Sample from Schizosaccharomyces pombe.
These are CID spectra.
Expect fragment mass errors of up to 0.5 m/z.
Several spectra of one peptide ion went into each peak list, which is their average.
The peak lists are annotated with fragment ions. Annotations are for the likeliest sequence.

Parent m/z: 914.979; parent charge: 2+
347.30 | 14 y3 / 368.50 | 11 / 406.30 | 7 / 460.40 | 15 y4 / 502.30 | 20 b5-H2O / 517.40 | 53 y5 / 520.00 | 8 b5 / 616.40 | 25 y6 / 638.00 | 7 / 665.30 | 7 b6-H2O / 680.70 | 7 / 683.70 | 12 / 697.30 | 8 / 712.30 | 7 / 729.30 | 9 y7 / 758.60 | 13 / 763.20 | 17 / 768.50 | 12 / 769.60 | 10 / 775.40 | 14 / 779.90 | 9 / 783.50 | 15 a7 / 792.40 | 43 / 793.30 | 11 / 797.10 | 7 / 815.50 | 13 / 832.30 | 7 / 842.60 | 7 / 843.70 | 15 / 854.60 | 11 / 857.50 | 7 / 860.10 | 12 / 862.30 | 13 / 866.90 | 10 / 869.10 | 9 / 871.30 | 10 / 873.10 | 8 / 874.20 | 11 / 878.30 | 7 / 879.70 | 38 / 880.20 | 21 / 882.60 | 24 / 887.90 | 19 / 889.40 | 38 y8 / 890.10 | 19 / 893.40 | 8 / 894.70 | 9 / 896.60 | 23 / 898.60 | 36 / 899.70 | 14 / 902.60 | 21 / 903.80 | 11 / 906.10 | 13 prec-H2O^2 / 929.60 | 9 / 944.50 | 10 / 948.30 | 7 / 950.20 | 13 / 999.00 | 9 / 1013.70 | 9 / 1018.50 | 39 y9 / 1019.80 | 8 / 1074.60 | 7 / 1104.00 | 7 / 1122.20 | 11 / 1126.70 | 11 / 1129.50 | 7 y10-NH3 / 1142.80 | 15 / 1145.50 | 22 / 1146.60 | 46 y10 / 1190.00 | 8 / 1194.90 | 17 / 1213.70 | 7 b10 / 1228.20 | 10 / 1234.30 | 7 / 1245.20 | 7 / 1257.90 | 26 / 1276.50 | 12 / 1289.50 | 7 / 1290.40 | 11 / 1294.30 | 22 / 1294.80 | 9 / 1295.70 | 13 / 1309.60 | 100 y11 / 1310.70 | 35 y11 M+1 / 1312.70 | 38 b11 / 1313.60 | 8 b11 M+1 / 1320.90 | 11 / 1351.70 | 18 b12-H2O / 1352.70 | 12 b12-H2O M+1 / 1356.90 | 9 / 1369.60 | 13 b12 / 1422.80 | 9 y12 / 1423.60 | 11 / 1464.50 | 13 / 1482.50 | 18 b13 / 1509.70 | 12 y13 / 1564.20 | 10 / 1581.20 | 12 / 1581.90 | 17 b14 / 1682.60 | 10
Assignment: TFASIYQEC(cam)LVGLVTK
Posterior probability: 0.99
Formula: C83H133N19O25S | Intensity explained: 39% | Protein: Exocyst complex component sec6 (sec6, O74846)